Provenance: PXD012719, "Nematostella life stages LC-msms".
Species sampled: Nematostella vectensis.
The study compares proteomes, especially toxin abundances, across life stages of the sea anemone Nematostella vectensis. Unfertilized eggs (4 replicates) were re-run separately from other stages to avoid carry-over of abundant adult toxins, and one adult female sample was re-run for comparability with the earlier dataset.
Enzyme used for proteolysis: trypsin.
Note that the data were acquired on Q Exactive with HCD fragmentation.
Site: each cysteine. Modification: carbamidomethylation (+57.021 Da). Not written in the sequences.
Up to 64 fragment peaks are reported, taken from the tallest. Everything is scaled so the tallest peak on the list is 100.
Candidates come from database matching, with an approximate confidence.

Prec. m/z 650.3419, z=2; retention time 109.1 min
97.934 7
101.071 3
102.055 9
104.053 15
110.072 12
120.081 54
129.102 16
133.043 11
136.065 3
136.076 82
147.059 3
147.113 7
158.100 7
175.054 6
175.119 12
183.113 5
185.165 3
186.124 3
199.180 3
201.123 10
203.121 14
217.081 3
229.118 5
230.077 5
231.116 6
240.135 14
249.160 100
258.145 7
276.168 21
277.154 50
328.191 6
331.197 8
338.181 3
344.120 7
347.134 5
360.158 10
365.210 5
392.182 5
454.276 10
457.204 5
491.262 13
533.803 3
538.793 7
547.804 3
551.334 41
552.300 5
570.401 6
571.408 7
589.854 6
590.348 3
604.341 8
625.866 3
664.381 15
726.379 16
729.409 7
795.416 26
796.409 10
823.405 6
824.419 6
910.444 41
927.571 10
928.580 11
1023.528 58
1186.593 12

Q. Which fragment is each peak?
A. y1 175.119, y2 338.181, y5 664.381, y6 795.416, y7 910.444, y8 1023.528, y9 1186.593, b2 277.154, a2 249.160, int LD-CO 201.123, int LD 229.118, int LDM 360.158, int YLD 392.182, imm M 104.053, imm Y 136.076

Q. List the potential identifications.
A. IYLDMLNVYR
Reliability: very high
Not ruled out: none close

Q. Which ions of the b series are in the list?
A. b2.

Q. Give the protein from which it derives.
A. Exportin-1 (NEMVEDRAFT_v1g182854, A7RWU3), residues 716 to 725; number of other genes with the same peptide: 1.

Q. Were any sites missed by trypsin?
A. None present.

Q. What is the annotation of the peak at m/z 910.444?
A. m/z 910.444, ion y7, the last 7 residues (DMLNVYR), charge 1+.